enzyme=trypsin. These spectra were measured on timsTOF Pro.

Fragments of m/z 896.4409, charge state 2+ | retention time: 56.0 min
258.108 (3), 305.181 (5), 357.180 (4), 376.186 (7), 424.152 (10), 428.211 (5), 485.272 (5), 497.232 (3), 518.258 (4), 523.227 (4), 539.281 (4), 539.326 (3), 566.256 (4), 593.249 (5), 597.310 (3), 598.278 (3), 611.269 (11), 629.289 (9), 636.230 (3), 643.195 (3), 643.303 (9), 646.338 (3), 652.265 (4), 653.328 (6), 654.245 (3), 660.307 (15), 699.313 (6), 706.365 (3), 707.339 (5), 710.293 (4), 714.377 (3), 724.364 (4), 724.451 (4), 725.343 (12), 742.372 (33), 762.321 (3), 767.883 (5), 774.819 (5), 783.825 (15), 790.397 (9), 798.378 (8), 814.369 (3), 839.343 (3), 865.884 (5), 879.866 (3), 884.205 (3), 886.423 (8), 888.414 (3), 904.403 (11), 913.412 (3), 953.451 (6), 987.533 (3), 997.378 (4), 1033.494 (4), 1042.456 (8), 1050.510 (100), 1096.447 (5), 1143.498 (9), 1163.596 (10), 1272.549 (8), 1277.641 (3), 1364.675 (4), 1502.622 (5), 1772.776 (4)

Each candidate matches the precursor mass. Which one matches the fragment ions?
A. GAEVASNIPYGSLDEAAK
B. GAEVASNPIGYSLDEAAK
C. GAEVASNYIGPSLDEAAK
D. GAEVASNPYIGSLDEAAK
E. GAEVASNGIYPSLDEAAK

A, peptide GAEVASNIPYGSLDEAAK. Matches (b and y ions) = 13 for A, 10 for B, 9 for C, 10 for D and 9 for E.

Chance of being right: 0.99
What each peak is: {"b3": 258.108, "b4": 357.180, "b5": 428.211, "b6-H2O": 497.232, "int. PYGSL": 518.258, "b7-H2O": 611.269, "b7": 629.289, "y6": 646.338, "a8": 714.377, "b8-H2O": 724.364, "b8-NH3": 725.343, "b8": 742.372, "y15 2+": 767.883, "y8": 790.397, "y9": 953.451, "y10-NH3": 1033.494, "y10": 1050.510, "y11": 1163.596, "y12": 1277.641, "y13": 1364.675}